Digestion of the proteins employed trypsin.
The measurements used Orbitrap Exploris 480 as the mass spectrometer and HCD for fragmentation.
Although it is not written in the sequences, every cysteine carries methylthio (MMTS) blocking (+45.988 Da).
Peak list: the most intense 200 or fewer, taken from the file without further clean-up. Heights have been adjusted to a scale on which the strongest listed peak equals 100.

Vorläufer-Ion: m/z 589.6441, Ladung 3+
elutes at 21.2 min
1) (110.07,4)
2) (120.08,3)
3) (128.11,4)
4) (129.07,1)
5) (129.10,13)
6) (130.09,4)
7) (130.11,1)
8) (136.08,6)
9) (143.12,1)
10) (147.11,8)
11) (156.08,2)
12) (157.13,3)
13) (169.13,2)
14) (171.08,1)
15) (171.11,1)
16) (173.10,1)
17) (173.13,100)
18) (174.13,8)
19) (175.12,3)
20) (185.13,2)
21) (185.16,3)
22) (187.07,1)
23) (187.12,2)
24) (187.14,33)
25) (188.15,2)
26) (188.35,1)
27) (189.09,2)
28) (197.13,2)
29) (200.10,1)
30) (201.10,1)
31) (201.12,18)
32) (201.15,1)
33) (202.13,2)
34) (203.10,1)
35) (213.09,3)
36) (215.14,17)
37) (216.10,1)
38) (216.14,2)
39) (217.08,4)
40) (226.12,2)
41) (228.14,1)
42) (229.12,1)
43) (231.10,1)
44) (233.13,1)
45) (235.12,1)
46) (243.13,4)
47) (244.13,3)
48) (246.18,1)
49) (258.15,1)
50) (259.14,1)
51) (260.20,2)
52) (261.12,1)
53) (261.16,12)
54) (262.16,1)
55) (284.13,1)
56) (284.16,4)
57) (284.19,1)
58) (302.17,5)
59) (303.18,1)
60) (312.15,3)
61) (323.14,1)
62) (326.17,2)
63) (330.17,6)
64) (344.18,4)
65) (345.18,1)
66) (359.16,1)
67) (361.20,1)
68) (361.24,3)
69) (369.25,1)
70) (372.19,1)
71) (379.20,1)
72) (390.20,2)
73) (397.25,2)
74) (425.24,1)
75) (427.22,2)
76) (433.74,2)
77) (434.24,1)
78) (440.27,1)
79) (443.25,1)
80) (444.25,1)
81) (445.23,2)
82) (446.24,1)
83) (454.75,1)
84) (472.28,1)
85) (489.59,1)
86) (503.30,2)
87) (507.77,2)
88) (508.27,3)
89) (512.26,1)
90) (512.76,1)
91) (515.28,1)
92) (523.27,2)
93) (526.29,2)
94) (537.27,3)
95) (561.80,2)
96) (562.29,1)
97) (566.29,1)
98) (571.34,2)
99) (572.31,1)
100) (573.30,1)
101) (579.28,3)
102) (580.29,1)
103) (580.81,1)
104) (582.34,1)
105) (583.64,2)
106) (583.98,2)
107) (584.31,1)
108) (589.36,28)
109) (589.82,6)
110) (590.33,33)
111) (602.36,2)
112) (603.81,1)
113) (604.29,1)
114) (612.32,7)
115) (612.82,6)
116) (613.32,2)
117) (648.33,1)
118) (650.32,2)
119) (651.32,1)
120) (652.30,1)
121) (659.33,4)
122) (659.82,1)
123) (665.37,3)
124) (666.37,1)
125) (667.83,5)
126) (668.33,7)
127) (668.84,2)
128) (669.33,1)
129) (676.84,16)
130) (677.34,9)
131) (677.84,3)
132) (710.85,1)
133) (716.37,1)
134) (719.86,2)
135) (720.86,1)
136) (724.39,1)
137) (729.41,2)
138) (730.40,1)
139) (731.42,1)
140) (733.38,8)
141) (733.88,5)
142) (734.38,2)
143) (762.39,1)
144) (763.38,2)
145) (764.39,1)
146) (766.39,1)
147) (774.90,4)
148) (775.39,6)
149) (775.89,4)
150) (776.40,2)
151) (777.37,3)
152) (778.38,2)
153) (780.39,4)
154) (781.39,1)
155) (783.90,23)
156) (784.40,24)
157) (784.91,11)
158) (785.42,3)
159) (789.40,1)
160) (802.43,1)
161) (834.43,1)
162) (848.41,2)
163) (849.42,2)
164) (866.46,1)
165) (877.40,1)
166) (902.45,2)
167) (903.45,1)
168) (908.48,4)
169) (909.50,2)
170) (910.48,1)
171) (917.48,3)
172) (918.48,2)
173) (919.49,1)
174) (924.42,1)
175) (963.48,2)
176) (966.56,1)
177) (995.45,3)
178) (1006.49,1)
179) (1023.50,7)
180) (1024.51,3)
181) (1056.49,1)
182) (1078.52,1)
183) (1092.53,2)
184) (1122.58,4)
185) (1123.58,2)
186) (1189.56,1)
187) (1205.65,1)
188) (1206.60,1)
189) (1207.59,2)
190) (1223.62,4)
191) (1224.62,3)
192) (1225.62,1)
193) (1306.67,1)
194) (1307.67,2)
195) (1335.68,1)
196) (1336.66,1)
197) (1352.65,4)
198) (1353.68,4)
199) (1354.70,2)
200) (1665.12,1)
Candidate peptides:
- SITIETVDKDKFENK [0.99]
Modifications: none
Calculated mass: 1765.9098 Da
Mass error: +0.4 ppm
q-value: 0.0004
Measured neutral mass: 1765.910 Da
Peaks accounted for:
120.08 → imm(F)
129.10 → y1-H2O
130.09 → y1-NH3
130.11 → y1-H2O+i
147.11 → y1
173.13 → a2
174.13 → a2+i
187.14 → internal IT-CO
188.15 → internal IT-CO+i
197.13 → internal IT-H2O
201.12 → b2
202.13 → b2+i
203.10 → internal ET-CO
213.09 → internal ET-H2O
215.14 → internal IT
216.14 → internal IT+i
231.10 → internal ET
243.13 → internal IE
244.13 → y2-NH3
261.16 → y2
262.16 → y2+i
284.16 → b3-H2O
302.17 → b3
303.18 → b3+i
312.15 → internal ETV-H2O
326.17 → internal TIE-H2O
330.17 → internal ETV
344.18 → internal TIE
345.18 → internal TIE+i
372.19 → y3-H2O
390.20 → y3
397.25 → b4-H2O
443.25 → internal IETV
444.25 → internal TVDK
454.75 → y7²⁺
512.26 → y8²⁺
526.29 → b5-H2O
537.27 → y4
561.80 → y9²⁺
562.29 → y9²⁺+i
583.64 → p-H2O³⁺
583.98 → p-NH3³⁺
584.31 → p-NH3³⁺+i
603.81 → y10-NH3²⁺
612.32 → y10²⁺
612.82 → y10²⁺+i
648.33 → y5-NH3
665.37 → y5
666.37 → y5+i
667.83 → y11-H2O²⁺
668.33 → y11-NH3²⁺
668.84 → y11-NH3²⁺+i
669.33 → y11-NH3²⁺+2i
676.84 → y11²⁺
677.34 → y11²⁺+i
677.84 → y11²⁺+2i
724.39 → y12-H2O²⁺
733.38 → y12²⁺
733.88 → y12²⁺+i
734.38 → y12²⁺+2i
762.39 → y6-H2O
774.90 → y13-H2O²⁺
775.39 → y13-NH3²⁺
775.89 → y13-NH3²⁺+i
776.40 → y13-NH3²⁺+2i
780.39 → y6
781.39 → y6+i
783.90 → y13²⁺
784.40 → y13²⁺+i
784.91 → y13²⁺+2i
908.48 → y7
1006.49 → y8-NH3
1023.50 → y8
1024.51 → y8+i
1122.58 → y9
1123.58 → y9+i
1206.60 → y10-NH3
1223.62 → y10
1224.62 → y10+i
1225.62 → y10+2i
1352.65 → y11